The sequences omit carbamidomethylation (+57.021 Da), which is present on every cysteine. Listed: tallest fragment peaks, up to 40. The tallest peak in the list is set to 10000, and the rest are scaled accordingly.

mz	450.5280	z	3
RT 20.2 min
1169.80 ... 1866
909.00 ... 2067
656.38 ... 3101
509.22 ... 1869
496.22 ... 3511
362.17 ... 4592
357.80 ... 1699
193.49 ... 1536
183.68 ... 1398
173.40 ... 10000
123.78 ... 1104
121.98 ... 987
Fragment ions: b6^2 = 362.17; y5 = 496.22; b4 = 509.22
Top candidate: HYAHVDMPGHAD (probable)
Formula: C58H80N18O18S
Calculated monoisotopic mass: 1348.5619 Da
Precursor mass error: +0.2 ppm
Intensity explained: 30%
Cleavages seen: 3 of 11
Observed mass: 1348.562 Da
Peptide ends: one end was not made by the enzyme
Order not fixed by the main ion series: H1-H4, V5-D6, P8-D12

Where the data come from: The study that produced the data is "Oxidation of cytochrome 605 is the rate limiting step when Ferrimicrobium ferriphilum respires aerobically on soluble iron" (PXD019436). Source species: Ferrimicrobium acidiphilum DSM 19497. Sample details: run type: fraction series; strain: DSM 19497; material: cells; fraction: basic reverse phase fraction 05. Digestion was done with trypsin. Instrument: Orbitrap Fusion, HCD.